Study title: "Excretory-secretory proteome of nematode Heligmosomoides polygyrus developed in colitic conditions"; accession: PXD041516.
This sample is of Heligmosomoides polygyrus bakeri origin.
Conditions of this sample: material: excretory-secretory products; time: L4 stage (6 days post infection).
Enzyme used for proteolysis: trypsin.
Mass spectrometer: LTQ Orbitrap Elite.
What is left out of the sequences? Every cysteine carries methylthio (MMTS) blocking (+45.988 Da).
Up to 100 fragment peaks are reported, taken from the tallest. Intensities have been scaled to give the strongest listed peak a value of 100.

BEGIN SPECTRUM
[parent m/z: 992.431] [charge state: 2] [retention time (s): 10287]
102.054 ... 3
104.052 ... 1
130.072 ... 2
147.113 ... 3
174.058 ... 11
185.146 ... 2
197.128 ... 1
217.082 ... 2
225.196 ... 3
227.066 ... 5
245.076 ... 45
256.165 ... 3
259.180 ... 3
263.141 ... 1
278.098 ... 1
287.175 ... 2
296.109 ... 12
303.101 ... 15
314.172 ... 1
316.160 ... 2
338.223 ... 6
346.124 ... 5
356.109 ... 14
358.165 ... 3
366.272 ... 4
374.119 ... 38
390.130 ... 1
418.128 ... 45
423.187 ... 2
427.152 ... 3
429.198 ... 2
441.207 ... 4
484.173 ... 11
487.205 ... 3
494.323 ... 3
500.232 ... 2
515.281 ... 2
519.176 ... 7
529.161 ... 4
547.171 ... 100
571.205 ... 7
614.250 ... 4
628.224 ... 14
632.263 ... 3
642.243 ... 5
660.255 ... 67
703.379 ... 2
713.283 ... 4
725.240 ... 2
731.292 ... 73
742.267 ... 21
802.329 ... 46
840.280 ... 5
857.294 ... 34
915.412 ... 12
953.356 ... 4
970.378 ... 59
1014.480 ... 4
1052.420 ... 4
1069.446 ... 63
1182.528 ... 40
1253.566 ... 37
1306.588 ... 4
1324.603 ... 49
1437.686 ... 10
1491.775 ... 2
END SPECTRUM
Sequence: [+42.0106]-MEDEIAALVIDNGSGMCK
Chance of being right: 0.99
Matched intensity: 94% | Cleavages seen: 17 of 17 | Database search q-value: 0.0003 | From protein: UCR_hinge domain-containing protein (HPBE_LOCUS17612, A0A183G774) | Precursor neutral mass: 1982.847 Da | Residues the ladder does not order: none
Peak identities: y1 147.11, y2 296.11, y3 427.15, y4 484.17, y5 571.21, y6 628.22, y7 742.27, y8 857.29, y9 970.38, y10 1069.45, y11 1182.53, y12 1253.57, y13 1324.60, y14 1437.69, b1 174.06, b2 303.10, b3 418.13, b4 547.17, b5 660.26, b6 731.29, b7 802.33, b8 915.41, b9 1014.48, y2-H2O 278.10, y7-NH3 725.24, y9-NH3 953.36, y10-NH3 1052.42, y13-H2O 1306.59, b4-H2O 529.16, b5-H2O 642.24, b6-H2O 713.28, a3 390.13, a4 519.18, a5 632.26, internal ED-CO 217.08, internal ED-H2O 227.07, internal ED 245.08, internal IAA 256.17, internal EIA 314.17, internal EDE-H2O 356.11, internal EDE 374.12, internal DEIA 429.20, internal EDEI 487.21, imm(E) 102.05, imm(M) 104.05